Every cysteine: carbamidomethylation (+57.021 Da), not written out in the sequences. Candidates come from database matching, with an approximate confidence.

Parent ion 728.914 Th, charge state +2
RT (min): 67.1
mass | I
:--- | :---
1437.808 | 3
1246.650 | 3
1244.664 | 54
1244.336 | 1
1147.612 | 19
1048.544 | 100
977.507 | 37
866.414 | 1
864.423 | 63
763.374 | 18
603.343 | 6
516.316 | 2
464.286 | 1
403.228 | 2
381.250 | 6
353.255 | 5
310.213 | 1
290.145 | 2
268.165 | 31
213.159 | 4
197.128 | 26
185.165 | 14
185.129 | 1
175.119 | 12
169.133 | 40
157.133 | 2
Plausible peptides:
  IVPVAITCSLLDR, 0.99
Modifications: only the fixed ones
Chemical formula: C64H113N17O19S
Theoretical neutral mass: 1455.8119 Da
Intensity explained: 97%
Protein match: UMP-CMP kinase (LOC100578311, A0A7M7GQQ6)
Protein positions: 79-91
Precursor neutral mass: 1455.813 Da
Order not fixed by the main ion series: I1-V2
Peak labels: 1048.544 y9, 864.423 y7, 1244.664 y11, 169.133 int VP-CO, 977.507 y8, 268.165 int PVA, 197.128 int VP, 1147.612 y10, 763.374 y6, 185.165 a2, 175.119 y1, 603.343 y5, 381.250 int PVAI, 213.159 b2, 403.228 y3, 290.145 y2, 157.133 int AI-CO, 516.316 y4, 310.213 b3, 185.129 int AI

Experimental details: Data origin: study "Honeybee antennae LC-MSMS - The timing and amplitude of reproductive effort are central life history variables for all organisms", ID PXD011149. In terms of species, the sample is from Apis mellifera. The proteins underwent trypsin digestion. Instrument for these spectra: Q Exactive.